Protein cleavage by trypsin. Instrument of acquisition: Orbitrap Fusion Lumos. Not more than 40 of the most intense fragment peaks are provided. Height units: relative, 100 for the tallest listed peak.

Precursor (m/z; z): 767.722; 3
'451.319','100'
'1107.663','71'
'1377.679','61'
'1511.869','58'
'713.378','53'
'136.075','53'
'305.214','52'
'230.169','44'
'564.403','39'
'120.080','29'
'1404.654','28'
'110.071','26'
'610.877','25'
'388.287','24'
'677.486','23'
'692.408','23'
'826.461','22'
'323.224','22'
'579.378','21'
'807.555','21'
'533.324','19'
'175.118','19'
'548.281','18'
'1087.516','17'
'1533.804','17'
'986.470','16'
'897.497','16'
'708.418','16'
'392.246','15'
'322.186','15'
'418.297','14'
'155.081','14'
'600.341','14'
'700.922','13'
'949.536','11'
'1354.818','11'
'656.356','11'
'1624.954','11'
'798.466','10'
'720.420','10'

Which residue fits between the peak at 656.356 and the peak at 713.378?
The gap amounts to 57.022; the matching residue is glycine (G) at residue mass 57.021.

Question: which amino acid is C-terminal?
R, that is, arginine.

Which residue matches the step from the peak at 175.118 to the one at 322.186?
Measured gap 147.068 versus residue mass 147.068: a match to phenylalanine (F).

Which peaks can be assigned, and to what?
120.080 immonium F
136.075 immonium Y
175.118 y1
305.214 cleaved tag
322.186 y2
392.246 b1
548.281 y4
656.356 b3
713.378 b4
798.466 a5
826.461 b5
897.497 b6
986.470 y7
1087.516 y8
1404.654 y11

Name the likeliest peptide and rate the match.
[TMTpro]-SYTGLAPGYTYQFPEFR
Confidence: 99%